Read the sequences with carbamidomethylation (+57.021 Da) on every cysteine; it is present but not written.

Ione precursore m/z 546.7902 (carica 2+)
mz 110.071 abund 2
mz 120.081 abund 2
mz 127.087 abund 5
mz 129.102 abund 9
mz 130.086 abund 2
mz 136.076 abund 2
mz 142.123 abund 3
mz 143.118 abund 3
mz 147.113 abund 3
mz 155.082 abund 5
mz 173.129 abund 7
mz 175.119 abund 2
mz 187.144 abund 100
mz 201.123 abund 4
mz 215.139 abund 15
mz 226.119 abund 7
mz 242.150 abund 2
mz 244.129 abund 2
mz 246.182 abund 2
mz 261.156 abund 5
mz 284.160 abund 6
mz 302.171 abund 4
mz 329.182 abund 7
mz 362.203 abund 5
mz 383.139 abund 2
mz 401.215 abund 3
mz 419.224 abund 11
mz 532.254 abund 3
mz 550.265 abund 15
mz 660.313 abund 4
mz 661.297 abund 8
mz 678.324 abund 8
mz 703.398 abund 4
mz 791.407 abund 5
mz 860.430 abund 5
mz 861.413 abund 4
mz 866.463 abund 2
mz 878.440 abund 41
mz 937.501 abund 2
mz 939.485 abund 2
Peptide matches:
#1 TISLQMGTNK (prob. 99%)
PTMs: none
Calculated monoisotopic mass: 1091.5645 Da
Intensity explained: 86%
Residues whose order the peaks leave open: T1-I2
Peak assignments:
147.113  y1
261.156  y2
362.203  y3
419.224  y4
550.265  y5
678.324  y6
791.407  y7
878.440  y8
215.139  b2
302.171  b3
129.102  y1-H2O
130.086  y1-NH3
244.129  y2-NH3
401.215  y4-H2O
532.254  y5-H2O
660.313  y6-H2O
661.297  y6-NH3
860.430  y8-H2O
861.413  y8-NH3
284.160  b3-H2O
187.144  a2
173.129  int IS-CO
201.123  int IS
242.150  int LQ
329.182  int SLQ

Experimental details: Organism: Homo sapiens. The sample: clinical group: histologically normal; time: adult; material: urinary bladder; extract: basic reversed-phase peptide fractionation; method: basic reversed-phase fractionation, LTQ Orbitrap Elite; fraction: 12. Dissociation method: HCD.